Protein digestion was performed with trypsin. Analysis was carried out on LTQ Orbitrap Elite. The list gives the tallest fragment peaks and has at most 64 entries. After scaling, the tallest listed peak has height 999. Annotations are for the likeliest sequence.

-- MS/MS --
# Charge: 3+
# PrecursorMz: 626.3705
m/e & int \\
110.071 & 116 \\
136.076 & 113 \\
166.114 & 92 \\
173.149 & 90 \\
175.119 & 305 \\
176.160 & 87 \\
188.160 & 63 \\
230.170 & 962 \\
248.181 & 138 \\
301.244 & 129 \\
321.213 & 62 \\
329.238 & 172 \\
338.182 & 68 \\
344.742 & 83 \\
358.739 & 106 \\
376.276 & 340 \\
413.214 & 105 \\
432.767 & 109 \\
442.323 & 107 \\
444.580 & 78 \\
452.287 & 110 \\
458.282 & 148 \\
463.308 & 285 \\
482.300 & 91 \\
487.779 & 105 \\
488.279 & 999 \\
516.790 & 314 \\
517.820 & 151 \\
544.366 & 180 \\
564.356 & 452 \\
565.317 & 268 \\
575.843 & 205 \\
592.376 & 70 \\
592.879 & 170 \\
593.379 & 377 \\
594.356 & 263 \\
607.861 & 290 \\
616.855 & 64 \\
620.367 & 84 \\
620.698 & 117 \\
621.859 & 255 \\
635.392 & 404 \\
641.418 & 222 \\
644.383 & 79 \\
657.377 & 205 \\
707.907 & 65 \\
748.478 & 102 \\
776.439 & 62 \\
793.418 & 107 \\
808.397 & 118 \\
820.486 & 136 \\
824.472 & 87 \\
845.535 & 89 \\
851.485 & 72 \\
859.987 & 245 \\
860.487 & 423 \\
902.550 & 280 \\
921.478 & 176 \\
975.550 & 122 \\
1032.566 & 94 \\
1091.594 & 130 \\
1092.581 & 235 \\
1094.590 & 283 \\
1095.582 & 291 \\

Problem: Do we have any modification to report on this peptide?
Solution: Yes, specifically a TMT 6/10/11-plex tag on the N-terminus, a TMT 6/10/11-plex tag on K1 and a TMT 6/10/11-plex tag on K12.

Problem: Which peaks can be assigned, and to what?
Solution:
m/z 376.276: y1 +K[+229.1629]
m/z 463.308: y2 +S
m/z 564.356: y3 +T
m/z 635.392: y4 +A
m/z 748.478: y5 +L
m/z 845.535: y6 +P
m/z 902.550: y7 +G
m/z 358.739: b2^2 +[+229.1629]-K[+229.1629]E
m/z 975.550: b5 +GSD
m/z 488.279: b5^2
m/z 1032.566: b6 +G
m/z 516.790: b6^2
m/z 565.317: b7^2 +P
m/z 621.859: b8^2 +L
m/z 657.377: b9^2 +A
m/z 707.907: b10^2 +T
m/z 620.367: p-H2O^3
m/z 620.698: p-NH3^3
m/z 230.170: tag ion

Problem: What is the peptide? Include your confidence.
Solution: [+229.1629]-K[+229.1629]EGSDGPLATSK[+229.1629]
Match confidence: confident, 99%

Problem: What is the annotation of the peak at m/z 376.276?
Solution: The signal at m/z 376.276 corresponds to y1, namely the last residue (K), charge 1+.

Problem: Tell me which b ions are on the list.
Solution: b2, b5, b6, b7, b8, b9 and b10.

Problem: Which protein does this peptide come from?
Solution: Signal recognition particle receptor subunit alpha (Srpra, Q3KRC3), residues 174 to 185.

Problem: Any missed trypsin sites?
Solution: Missed sites: 1, after K1.